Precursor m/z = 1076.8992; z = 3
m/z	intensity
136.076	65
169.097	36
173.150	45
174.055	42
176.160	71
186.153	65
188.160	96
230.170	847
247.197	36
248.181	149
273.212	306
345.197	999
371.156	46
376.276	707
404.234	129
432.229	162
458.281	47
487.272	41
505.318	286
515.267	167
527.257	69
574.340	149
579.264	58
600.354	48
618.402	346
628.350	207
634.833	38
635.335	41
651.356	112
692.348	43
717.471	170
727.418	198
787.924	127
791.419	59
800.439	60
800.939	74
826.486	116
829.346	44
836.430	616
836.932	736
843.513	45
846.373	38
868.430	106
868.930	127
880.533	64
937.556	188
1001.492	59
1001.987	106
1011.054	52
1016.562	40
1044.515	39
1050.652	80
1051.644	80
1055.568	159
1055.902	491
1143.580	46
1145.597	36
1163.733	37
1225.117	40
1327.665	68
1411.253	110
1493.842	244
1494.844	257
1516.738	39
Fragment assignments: 376.276 is y1, 505.318 is y2, 618.402 is y3, 717.471 is y4, 880.533 is y5, 937.556 is y6, 1163.733 is y8, 1493.842 is y12, 345.197 is b1, 432.229 is b2, 579.264 is b3, 692.348 is b4, 791.419 is b5, 868.430 is b13++, 515.267 is b3-CH4SO, 628.350 is b4-CH4SO, 727.418 is b5-CH4SO, 826.486 is b6-CH4SO, 1016.562 is b7-CH4SO, 1145.597 is b8-CH4SO, 404.234 is a2, 1055.568 is precursor-CH4SO+++, 371.156 is int PASD, 136.076 is imm. Y, 230.170 is tag ion, 868.930 is b13++ isotope, 1055.902 is precursor-CH4SO+++ isotope, 1494.844 is y12 isotope
Candidate sequences:
* [+229.1629]-DSM[+15.9949]IVVW[+3.9949]ERPASDGGSEILGYVLEK[+229.1629] [0.80]
* anything else [0.20]
Neutral mass: 3227.676 Da

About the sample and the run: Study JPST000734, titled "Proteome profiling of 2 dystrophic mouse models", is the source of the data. The material is from Mus musculus. Sample conditions: strain: C57BL/6 background; material: tibialis anterior muscle; health: mixed: healthy and Duchenne muscular dystrophy models; time: 16 weeks of age; multiplexed genotypes: wild type, mdx, mdx52 (3 mice each); fraction: IEF fraction 19. Enzyme: trypsin. Note that the data were acquired on Q Exactive with HCD fragmentation.